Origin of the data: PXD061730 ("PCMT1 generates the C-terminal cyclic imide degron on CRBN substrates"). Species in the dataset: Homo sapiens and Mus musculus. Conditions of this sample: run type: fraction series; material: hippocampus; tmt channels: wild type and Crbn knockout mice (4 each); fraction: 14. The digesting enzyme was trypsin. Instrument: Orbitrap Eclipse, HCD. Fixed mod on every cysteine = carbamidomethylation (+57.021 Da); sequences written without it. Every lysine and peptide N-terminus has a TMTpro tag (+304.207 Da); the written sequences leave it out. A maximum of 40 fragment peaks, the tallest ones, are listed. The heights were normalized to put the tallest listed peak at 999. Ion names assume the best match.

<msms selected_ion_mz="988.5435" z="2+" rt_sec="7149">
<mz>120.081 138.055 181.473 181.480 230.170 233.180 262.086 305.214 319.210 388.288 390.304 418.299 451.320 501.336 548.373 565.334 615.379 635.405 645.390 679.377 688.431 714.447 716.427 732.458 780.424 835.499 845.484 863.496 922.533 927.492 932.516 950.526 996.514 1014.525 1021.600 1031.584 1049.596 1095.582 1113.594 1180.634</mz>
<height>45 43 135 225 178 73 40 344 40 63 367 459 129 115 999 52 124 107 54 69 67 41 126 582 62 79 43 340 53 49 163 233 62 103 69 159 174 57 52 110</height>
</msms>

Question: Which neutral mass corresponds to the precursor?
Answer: 1975.072 Da, found by subtracting 1.00728 from the m/z and multiplying the difference by 2.

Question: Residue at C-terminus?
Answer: Lysine, i.e. K.

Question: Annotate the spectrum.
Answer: 451.320 (y1), 548.373 (y2), 635.405 (y3), 732.458 (y4), 863.496 (y5), 1049.596 (y7), 418.299 (b1), 565.334 (b2), 679.377 (b3), 780.424 (b4), 927.492 (b5), 1014.525 (b6), 1113.594 (b7), 714.447 (y4-H2O), 845.484 (y5-H2O), 1031.584 (y7-H2O), 501.336 (b2-CH4SO), 615.379 (b3-CH4SO), 716.427 (b4-CH4SO), 950.526 (b6-CH4SO), 996.514 (b6-H2O), 1095.582 (b7-H2O), 1180.634 (b8-CH4SO), 390.304 (a1), 262.086 (internal M(+15.99)N), 120.081 (F immonium), 305.214 (cleaved tag)

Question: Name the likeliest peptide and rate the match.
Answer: IM(+15.99)NTFSVMPSPK (99%)

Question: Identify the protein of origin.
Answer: Tubulin beta-6 chain (TUBB6, Q9BUF5, Homo sapiens), residues 163 to 174; it is shared, with other genes numbering 3.

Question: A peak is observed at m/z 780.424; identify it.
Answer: mz=780.424; ion=b4; description=the first 4 residues (IMNT), charge 1+

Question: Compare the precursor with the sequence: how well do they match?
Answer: Taking 988.5457 as the calculated m/z, the error equals -2.2 ppm.